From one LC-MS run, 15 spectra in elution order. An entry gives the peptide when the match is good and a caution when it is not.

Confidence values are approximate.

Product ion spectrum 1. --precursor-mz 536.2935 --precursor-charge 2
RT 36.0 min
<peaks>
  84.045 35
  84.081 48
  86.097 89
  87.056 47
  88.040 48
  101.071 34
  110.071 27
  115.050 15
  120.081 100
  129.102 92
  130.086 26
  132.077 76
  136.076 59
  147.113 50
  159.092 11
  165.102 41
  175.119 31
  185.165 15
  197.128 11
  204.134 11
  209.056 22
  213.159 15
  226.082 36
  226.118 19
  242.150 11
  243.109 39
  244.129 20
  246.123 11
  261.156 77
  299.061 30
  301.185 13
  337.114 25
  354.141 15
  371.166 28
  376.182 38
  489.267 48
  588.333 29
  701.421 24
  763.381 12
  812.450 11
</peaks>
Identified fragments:
mz,ion
84.045,Q-NH3 immonium
84.081,K-NH3 immonium
86.097,L/I immonium
87.056,a1
88.040,D immonium
101.071,Q immonium
129.102,y1-H2O
130.086,y1-NH3
147.113,y1
185.165,internal LV-CO
213.159,internal LV
226.082,b2-NH3
242.150,internal QL
243.109,b2
244.129,y2-NH3
261.156,y2
354.141,b3-NH3
371.166,b3
376.182,y3
489.267,y4
588.333,y5
701.421,y6
812.450,y7-NH3
Assignment: NQQLVLDNK
Probability correct: 0.99
Other possibilities: none

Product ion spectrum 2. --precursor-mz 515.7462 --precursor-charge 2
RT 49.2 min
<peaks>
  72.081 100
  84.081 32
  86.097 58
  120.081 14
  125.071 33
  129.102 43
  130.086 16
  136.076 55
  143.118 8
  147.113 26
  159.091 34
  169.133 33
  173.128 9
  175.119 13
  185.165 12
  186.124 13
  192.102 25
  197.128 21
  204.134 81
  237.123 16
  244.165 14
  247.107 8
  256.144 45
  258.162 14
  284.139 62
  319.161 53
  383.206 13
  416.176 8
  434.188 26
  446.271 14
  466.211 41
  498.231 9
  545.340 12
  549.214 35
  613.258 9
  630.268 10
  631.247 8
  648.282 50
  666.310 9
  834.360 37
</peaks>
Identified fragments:
mz,ion
72.081,V immonium
84.081,K-NH3 immonium
129.102,y1-H2O
130.086,y1-NH3
147.113,y1
159.091,W immonium
169.133,a2
186.124,y2-H2O
197.128,b2
204.134,y2
256.144,internal PW-CO
284.139,internal PW
319.161,y3
383.206,b3
416.176,y4-H2O
434.188,y4
466.211,y8²⁺
498.231,internal PWVD
549.214,y5
613.258,internal PWVDD
630.268,y6-H2O
648.282,y6
834.360,y7
Assignment: VPWVDDN[+0.9840]GK
Probability correct: 0.99
Other possibilities: none

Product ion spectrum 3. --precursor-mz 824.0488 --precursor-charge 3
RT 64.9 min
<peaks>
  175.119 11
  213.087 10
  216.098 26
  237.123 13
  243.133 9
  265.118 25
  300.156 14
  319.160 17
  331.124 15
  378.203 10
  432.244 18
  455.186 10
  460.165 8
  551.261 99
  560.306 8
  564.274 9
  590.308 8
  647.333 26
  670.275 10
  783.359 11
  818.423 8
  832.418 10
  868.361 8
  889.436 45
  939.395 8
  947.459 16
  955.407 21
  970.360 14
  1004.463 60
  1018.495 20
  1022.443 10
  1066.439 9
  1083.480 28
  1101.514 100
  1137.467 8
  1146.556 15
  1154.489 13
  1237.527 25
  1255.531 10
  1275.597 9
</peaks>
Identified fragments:
mz,ion
213.087,internal PN[+0.9840]
216.098,b2
319.160,y3
331.124,b3
432.244,y4
455.186,internal PN[+0.9840]GGQ
460.165,b4
551.261,y11²⁺
560.306,y5
647.333,y6
832.418,y8
889.436,y9
955.407,b18²⁺
970.360,b8
1004.463,y10
1101.514,y11
1137.467,b10-NH3
1154.489,b10
1237.527,b11-H2O
1255.531,b11
Assignment: TNDEMNQHLATLPN[+0.9840]GGQSQLGDK isolated at M+1
Probability correct: 0.90
Other possibilities: none

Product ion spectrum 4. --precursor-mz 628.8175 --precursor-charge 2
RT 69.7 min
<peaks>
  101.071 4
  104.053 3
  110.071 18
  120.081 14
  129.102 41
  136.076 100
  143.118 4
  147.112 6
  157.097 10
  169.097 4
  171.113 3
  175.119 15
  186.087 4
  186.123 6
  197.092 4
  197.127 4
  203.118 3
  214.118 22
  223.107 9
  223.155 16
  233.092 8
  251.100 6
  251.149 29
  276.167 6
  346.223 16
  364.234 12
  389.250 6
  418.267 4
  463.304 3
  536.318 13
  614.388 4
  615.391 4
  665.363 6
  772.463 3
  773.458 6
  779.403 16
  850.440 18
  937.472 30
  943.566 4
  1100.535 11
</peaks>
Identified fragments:
mz,ion
120.081,F immonium
129.102,a2
136.076,Y immonium
157.097,b2
175.119,y1
186.087,internal AN
223.107,internal YS-CO
233.092,internal YS-H2O
251.100,internal YS
276.167,y2
389.250,y3
536.318,y4
665.363,y5
779.403,y6
850.440,y7
937.472,y8
1100.535,y9
Assignment: GVYSANEFLTR
Probability correct: 0.99
Other possibilities: none

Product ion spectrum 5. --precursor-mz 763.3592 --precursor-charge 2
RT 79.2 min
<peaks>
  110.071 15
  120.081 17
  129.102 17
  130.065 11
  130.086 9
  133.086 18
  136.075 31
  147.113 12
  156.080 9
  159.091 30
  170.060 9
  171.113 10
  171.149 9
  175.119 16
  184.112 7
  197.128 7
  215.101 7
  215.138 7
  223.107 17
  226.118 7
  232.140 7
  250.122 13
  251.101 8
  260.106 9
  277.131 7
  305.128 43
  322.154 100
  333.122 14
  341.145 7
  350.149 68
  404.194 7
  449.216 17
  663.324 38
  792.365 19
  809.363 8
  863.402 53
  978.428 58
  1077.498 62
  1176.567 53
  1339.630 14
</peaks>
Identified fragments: nothing assigned
Assignment: unknown

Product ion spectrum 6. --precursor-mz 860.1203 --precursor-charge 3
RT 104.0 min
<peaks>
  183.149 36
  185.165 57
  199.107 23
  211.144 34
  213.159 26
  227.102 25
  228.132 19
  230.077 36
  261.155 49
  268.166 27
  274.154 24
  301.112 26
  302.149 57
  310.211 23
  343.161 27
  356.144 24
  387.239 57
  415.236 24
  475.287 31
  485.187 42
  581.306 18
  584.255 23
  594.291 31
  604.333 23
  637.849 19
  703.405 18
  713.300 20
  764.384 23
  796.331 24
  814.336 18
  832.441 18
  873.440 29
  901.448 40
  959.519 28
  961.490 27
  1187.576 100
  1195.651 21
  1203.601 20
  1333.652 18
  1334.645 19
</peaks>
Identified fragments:
mz,ion
183.149,a2
211.144,b2
261.155,y2
268.166,b3
302.149,internal PGF
310.211,internal PIV
356.144,internal PQ[+0.9840]E
387.239,a4
415.236,b4
475.287,y4
485.187,internal PQ[+0.9840]EE
584.255,internal PQ[+0.9840]EEV
594.291,y10²⁺
604.333,y5
637.849,b13-H2O²⁺
703.405,y6
713.300,internal PQ[+0.9840]EEVE
832.441,y7
961.490,y8
1187.576,y10
Assignment: LPGFPIVLHGSSSVPQ[+0.9840]EEVETINK
Probability correct: 0.90
Other possibilities: none

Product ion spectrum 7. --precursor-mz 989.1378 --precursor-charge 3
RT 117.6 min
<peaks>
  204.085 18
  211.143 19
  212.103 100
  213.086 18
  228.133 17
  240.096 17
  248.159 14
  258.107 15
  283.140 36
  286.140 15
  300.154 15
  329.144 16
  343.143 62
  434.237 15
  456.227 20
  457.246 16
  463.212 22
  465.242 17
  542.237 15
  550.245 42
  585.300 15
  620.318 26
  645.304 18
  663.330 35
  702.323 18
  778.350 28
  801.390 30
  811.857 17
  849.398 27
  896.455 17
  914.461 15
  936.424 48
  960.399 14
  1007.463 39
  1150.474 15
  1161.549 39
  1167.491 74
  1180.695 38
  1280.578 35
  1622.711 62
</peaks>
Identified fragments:
mz,ion
212.103,b3-H2O
228.133,internal QV
240.096,internal EQ-H2O
258.107,internal EQ
283.140,b4-H2O
300.154,internal ADL
329.144,internal AEQ
343.143,internal PNM
456.227,internal PNMI
463.212,y4
550.245,y5
645.304,b7
663.330,y6
702.323,b8
778.350,y7
801.390,b9
811.857,y15²⁺
849.398,y8
896.455,b10-H2O
936.424,y9
1007.463,y10
1150.474,y11-NH3
1167.491,y11
1280.578,y12
1622.711,y15
Assignment: AASAAC[+57.0215]LGVLAEQVPNMIC[+57.0215]ASADLSNSDK isolated at M+2
Probability correct: 0.99
Other possibilities: none

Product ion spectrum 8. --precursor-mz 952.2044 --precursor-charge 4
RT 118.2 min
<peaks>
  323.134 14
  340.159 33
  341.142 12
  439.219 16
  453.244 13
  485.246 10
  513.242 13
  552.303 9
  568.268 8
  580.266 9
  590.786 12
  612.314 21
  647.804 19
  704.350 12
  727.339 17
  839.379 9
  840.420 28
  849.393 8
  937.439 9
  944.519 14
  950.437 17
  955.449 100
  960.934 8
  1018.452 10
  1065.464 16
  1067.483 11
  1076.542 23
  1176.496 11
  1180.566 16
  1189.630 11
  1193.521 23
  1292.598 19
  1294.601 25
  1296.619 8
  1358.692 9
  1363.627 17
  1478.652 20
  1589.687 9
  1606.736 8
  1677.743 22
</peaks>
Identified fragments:
mz,ion
340.159,internal PQN
341.142,internal DPQ
439.219,y3
453.244,internal PQNI
485.246,a4
513.242,b4
552.303,y4
590.786,b10²⁺
612.314,b5
647.804,b11²⁺
704.350,b12²⁺
727.339,b6
839.379,y14²⁺
840.420,b7
849.393,y6
937.439,b8-H2O
950.437,y7
955.449,b8
960.934,y17²⁺
1018.452,y18²⁺
1065.464,y8
1176.496,y9-NH3
1180.566,b10
1193.521,y9
1292.598,y10
1294.601,b11
1363.627,y11
1478.652,y12
1589.687,y13-NH3
1606.736,y13
1677.743,y14
Assignment: FLDHVDIDPQNIFTLDGSVAQDAVQDTC[+57.0215]HLYEK isolated at M+2
Probability correct: 0.99
Other possibilities: none

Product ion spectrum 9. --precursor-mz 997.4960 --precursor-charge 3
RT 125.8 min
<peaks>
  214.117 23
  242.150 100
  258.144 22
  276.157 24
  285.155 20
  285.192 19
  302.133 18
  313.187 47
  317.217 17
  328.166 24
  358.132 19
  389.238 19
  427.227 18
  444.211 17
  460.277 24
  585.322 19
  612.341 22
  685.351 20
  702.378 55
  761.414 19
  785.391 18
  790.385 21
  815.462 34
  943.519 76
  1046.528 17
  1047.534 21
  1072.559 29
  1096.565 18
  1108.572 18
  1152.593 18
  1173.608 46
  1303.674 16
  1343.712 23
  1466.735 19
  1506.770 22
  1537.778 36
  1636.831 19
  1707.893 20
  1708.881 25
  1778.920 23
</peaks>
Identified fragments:
mz,ion
242.150,internal GAI
258.144,y2-H2O
276.157,y2
313.187,internal QAI
328.166,b3-H2O
358.132,internal AGND
389.238,y3
427.227,internal AINQ
460.277,y4
685.351,y6-NH3
702.378,y6
790.385,b7-H2O
815.462,y7
943.519,y9
1072.559,y10
1173.608,y11
1343.712,y13
1506.770,y14
Assignment: MTLFESVFAGNDAVYGLTEGAINQAIEK isolated at M+2
Probability correct: 0.90
Other possibilities: none

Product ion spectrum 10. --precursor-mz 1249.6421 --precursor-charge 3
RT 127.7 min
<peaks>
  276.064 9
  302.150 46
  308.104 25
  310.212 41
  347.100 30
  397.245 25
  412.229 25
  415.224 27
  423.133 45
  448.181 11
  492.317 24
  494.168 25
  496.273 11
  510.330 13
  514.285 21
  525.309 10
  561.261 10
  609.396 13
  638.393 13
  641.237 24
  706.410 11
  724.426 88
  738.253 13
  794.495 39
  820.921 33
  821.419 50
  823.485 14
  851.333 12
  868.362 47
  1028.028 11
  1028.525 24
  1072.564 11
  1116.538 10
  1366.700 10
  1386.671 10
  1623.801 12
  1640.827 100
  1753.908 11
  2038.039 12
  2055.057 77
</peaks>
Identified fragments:
mz,ion
276.064,internal C[+57.0215]D
302.150,internal PGF
308.104,b2
310.212,internal PLV
347.100,internal C[+57.0215]DA
397.245,internal PLVS
412.229,y4
423.133,b3
448.181,internal DAFN
494.168,b4
525.309,y5
609.396,internal PLVSLV
638.393,y6
641.237,b5
738.253,b6-NH3
794.495,y8
820.921,y16²⁺
821.419,y16²⁺ M+1
851.333,b7-NH3
868.362,b7
1028.028,y20²⁺
1028.525,y20²⁺ M+1
1623.801,y16-NH3
1640.827,y16
1753.908,y17
2038.039,y20-NH3
2055.057,y20
Assignment: FC[+57.0215]DAFNIPLVSLVDVPGFLPGTGQEYNGVILHGAK isolated at M+2
Probability correct: 0.90
Other possibilities: none

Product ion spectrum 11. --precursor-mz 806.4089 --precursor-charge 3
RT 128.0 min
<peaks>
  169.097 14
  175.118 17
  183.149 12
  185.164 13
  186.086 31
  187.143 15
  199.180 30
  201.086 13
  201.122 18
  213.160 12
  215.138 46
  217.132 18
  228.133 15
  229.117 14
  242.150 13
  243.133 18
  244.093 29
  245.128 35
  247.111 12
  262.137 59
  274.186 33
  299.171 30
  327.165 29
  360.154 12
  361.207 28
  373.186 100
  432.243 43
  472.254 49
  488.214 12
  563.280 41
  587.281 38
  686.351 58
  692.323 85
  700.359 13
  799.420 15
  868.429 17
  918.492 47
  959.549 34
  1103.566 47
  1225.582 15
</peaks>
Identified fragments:
mz,ion
262.137,y2
299.171,internal GQL
360.154,internal DPF
361.207,y3
373.186,internal PFQ
432.243,y4
472.254,internal PFQV
488.214,internal DPFQ
563.280,y5
587.281,b5
686.351,b6
692.323,y6
700.359,internal PFQVLD
799.420,b7
918.492,y8
1103.566,y10
Assignment: VDPFQVLDQN[+0.9840]GVGQLIEMAVDK isolated at M+1
Probability correct: 0.85
Other possibilities: other 0.15

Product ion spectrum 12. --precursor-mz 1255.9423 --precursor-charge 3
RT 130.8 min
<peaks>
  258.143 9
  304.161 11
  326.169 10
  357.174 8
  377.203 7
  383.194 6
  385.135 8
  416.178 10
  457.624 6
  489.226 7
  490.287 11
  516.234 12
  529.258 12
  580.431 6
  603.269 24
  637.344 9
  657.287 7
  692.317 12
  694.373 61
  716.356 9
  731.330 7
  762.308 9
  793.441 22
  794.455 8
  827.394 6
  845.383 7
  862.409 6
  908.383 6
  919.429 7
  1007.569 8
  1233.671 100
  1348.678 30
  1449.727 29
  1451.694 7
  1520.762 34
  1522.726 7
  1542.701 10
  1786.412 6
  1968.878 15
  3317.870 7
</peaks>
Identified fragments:
mz,ion
258.143,y2-H2O
357.174,internal NEL
377.203,y3
416.178,b4
490.287,y4
529.258,b5
637.344,y5
692.317,b6
694.373,y6
716.356,y13-H2O²⁺
731.330,b7-H2O
793.441,y7
845.383,b8-NH3
862.409,b8
1007.569,y9
1233.671,y11
1348.678,y12
1449.727,y13
1451.694,y26²⁺
1520.762,y14
Assignment: TANELYGIENFTDM[+15.9949]IGDETIATDPETLVGFLTEK isolated at M+2
Probability correct: 0.85
Other possibilities: other 0.15

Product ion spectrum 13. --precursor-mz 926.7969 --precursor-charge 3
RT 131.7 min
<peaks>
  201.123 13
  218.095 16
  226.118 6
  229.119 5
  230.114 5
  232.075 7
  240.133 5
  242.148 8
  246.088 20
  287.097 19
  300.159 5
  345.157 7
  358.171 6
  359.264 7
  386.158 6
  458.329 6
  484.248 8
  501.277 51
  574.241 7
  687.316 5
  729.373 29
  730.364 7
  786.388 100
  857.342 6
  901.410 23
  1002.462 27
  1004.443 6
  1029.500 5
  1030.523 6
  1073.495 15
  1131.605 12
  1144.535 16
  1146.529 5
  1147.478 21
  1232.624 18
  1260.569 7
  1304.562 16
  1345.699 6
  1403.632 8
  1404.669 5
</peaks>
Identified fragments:
mz,ion
287.097,b3
358.171,a4
359.264,y3
386.158,b4
458.329,y4
857.342,b9
1004.443,b10
1030.523,y9
1131.605,y10
1232.624,y11
1345.699,y12
Assignment: DGNVEAAEAFLQWLTTDEAQEVLVK isolated at M+2
Probability correct: 0.90
Other possibilities: none

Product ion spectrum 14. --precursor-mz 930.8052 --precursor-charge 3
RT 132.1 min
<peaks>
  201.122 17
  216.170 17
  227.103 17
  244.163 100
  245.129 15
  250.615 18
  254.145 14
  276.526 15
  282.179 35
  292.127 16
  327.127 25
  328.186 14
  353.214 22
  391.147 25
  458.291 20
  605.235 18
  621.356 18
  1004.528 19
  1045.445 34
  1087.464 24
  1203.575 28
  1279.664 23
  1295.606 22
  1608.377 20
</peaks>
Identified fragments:
mz,ion
244.163,y2
282.179,internal IPA
327.127,internal DPN
328.186,internal IVD
353.214,internal PAIA
391.147,b3
458.291,y4
605.235,b5
621.356,y5
1279.664,y11
Assignment: MVC[+57.0215]VDPNDIPAIAIVDAELMYTLPK isolated at M+2
Probability correct: 0.90
Other possibilities: none

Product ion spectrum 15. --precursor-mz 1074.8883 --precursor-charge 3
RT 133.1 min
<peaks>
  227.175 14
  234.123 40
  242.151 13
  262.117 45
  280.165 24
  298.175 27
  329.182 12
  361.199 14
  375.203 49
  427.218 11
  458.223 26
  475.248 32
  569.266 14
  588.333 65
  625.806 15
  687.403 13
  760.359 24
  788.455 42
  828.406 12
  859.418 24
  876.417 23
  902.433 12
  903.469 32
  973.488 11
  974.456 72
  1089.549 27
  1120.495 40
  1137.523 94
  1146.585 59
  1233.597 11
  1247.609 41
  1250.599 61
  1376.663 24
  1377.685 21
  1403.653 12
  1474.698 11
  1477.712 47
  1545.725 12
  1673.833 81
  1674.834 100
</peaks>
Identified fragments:
mz,ion
227.175,internal IL
234.123,a2
242.151,internal IQ
262.117,b2
280.165,internal PVT-H2O
298.175,internal PVT
329.182,y3-H2O
375.203,b3
427.218,internal PVTE
458.223,y4-NH3
475.248,y4
588.333,y5
687.403,y6
760.359,b6
788.455,y7
828.406,y15-H2O²⁺
859.418,b7
903.469,y8
974.456,b8
1089.549,y9
1120.495,b9-NH3
1137.523,b9
1146.585,y10
1247.609,y11
1250.599,b10
1376.663,y12
1477.712,y13
1673.833,y15
1674.834,y15 M+1
Assignment: NFIQQEVDYILLAPVTETGWDTVLQEAK isolated at M+2
Probability correct: 0.99
Other possibilities: none

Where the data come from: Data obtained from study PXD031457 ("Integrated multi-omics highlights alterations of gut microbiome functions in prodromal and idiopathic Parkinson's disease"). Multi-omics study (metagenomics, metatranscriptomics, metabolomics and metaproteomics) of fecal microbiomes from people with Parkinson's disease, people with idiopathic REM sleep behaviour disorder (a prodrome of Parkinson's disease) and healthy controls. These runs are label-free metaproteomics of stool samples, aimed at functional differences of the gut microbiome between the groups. Sample conditions: organism: human gut metagenome; material: feces. Enzyme: trypsin. Data were collected on Q Exactive HF.